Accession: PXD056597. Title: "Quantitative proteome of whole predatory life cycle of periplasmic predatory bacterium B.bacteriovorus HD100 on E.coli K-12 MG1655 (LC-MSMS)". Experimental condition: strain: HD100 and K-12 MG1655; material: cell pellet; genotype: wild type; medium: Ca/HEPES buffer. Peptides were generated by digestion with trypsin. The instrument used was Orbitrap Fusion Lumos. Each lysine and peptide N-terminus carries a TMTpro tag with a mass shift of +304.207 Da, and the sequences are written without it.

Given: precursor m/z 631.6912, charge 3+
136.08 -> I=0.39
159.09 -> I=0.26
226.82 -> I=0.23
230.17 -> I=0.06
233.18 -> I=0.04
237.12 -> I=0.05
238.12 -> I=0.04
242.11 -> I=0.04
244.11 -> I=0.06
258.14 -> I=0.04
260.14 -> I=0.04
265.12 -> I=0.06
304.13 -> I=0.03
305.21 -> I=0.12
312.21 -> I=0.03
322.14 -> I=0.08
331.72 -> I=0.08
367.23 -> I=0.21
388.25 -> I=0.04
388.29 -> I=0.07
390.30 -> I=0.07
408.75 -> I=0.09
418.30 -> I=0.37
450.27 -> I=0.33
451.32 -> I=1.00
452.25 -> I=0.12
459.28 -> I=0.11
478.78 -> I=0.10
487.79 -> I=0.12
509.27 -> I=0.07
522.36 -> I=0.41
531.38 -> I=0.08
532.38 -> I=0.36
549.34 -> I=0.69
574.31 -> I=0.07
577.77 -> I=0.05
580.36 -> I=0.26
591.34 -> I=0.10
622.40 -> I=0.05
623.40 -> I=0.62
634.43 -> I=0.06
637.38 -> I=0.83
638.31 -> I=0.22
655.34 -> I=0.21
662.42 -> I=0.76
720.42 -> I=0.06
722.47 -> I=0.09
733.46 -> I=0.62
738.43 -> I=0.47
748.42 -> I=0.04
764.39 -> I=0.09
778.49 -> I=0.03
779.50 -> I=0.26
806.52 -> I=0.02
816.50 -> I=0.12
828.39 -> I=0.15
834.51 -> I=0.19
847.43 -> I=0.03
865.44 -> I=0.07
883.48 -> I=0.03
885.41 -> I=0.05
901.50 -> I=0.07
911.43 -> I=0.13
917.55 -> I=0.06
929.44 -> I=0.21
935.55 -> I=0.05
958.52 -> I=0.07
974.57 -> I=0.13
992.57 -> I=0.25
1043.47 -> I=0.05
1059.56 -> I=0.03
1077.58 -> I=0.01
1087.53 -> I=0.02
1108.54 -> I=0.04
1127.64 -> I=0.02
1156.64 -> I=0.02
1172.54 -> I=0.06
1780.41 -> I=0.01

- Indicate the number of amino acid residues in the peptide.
  Length: 12 residues.

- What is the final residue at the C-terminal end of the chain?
  Residue: lysine (K).

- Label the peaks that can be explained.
  451.32: y1
580.36: y2
637.38: y3
738.43: y4
958.52: y6
1059.56: y7
418.30: b1
549.34: b2
662.42: b3
733.46: b4
834.51: b5
935.55: b6
992.57: b7
720.42: y4-H2O
883.48: y5-H2O
816.50: b5-H2O
917.55: b6-H2O
974.57: b7-H2O
390.30: a1
634.43: a3
806.52: a5
237.12: int(YT-CO)
265.12: int(YT)
304.13: int(TGY-H2O)
322.14: int(TGY)
136.08: immonium Y
305.21: whole tag

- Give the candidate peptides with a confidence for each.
  IMIATTGYTGEK - 99%

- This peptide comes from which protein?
  Aminomethyltransferase (gcvT, Q6MQ03), residues 180 to 191.